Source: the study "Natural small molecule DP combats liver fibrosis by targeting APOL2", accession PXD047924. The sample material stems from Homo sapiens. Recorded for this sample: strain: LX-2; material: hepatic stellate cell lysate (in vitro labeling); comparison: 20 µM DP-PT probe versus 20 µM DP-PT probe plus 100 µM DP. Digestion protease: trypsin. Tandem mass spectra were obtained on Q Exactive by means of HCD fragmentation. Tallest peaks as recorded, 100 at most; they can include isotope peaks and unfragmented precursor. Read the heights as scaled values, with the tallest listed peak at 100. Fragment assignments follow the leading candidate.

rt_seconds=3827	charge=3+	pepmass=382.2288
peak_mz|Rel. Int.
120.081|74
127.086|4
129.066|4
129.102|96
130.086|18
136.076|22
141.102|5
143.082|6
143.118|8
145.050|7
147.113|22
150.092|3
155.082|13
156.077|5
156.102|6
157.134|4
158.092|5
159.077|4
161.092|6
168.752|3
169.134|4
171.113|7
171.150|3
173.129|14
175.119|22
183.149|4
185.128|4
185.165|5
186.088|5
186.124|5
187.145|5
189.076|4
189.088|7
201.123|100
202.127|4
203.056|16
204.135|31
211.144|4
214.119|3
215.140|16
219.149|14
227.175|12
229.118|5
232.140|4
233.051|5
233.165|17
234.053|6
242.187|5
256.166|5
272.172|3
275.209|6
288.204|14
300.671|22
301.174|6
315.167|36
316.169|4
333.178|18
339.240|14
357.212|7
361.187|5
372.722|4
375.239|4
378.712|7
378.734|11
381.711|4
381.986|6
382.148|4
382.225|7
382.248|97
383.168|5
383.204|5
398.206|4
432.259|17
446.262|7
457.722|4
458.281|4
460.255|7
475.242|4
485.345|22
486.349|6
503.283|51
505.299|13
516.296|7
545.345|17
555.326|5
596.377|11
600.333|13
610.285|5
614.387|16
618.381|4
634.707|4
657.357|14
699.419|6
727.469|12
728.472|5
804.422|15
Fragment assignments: [(147.113, "y1 +K"), (204.135, "y2 +G"), (333.178, "y3 +E"), (446.262, "y4 +I"), (503.283, "y5 +G"), (600.333, "y6 +P"), (300.671, "y6^2"), (657.357, "y7 +G"), (804.422, "y8 +F"), (516.296, "y10^2 +KV"), (242.187, "b2 +IK"), (545.345, "b5 +VFG"), (699.419, "b7 +PG"), (129.102, "y1-H2O"), (130.086, "y1-NH3"), (186.124, "y2-H2O"), (315.167, "y3-H2O"), (375.239, "internal-KVF"), (432.259, "internal-KVFG"), (120.081, "imm. F"), (301.174, "y6^2 iso1"), (316.169, "y3-H2O iso1")]
Shortlist: {"IKVFGPGIEGK": 0.99}
Modifications: none | Molecular formula: C54H89N13O14 | Precursor error: -0.5 ppm | Matched intensity: 40% | Bond coverage: 10 of 10 | Protein match: Filamin-B (FLNB, O75369) | Organism: Homo sapiens | Order not shown by the fragments: none